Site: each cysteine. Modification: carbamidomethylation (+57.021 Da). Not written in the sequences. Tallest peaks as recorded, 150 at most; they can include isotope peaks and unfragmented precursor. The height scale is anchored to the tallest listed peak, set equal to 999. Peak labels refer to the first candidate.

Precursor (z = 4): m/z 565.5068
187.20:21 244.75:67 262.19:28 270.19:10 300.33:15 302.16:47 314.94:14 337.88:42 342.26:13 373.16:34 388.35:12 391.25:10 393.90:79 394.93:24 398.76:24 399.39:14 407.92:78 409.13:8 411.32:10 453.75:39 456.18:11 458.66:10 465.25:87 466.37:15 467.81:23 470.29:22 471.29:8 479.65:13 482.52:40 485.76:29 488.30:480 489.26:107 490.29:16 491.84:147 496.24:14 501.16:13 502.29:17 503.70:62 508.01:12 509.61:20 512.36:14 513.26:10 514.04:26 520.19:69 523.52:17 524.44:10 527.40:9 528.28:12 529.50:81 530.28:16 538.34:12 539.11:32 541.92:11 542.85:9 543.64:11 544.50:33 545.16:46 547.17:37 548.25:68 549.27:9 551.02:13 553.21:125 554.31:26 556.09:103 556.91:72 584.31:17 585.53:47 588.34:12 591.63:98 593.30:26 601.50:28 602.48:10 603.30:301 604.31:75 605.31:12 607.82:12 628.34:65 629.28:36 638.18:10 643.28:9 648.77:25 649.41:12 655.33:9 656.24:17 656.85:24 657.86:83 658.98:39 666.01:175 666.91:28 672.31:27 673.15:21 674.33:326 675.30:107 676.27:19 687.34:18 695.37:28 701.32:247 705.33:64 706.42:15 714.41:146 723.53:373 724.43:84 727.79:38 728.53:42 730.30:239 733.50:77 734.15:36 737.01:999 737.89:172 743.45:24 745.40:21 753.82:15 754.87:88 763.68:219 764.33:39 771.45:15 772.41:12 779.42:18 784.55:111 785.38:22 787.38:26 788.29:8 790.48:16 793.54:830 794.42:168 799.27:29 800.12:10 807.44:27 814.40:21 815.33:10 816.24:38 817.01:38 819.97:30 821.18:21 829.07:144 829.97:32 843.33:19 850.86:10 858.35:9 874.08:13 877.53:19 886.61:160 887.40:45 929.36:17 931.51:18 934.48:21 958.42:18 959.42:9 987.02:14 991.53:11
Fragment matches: 262.19 y2 | 465.25 b8^2 | 470.29 y4-H2O | 471.29 y4-H2O M+1 | 488.30 y4 | 489.26 y4 M+1 | 491.84 b12^3 | 529.50 b13^3 or b9^2 | 553.21 b14^3 | 591.63 b15^3 | 603.30 y5 | 604.31 y5 M+1 | 628.34 b6 | 666.01 y11^2 | 674.33 y6 | 675.30 y6 M+1 | 701.32 y17^3 | 714.41 y12-H2O^2 | 723.53 y12^2 | 730.30 y18^3 | 737.01 b12^2 | 784.55 b13-H2O^2 | 787.38 y7 | 788.29 y7 M+1 | 793.54 b13^2 | 814.40 b7 | 815.33 b7 M+1 | 829.07 b14^2 | 886.61 b15^2
Leading candidate: ASKPEDWDEREEIADPEDK
Estimated confidence: almost certain, 99%
Modifications: none
Formula: C95H143N25O39
Calculated mass: 2257.9975 Da
Precursor mass error: +0.3 ppm
Explained intensity: 60%
Backbone bonds with an ion: 10 of 18
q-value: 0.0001
Protein's organism: Chlamydomonas reinhardtii
Precursor neutral mass: 2257.998 Da
Residues whose order the peaks leave open: K3-D6, E9-E12, P16-E17, D18-K19

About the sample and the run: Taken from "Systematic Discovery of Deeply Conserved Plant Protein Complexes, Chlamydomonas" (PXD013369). Source species: Chlamydomonas reinhardtii. Experimental condition: run type: fraction series; material: whole cells; fraction: 50. Protein cleavage by trypsin. The data were collected using CID fragmentation. Expect fragment mass errors of up to 0.5 m/z.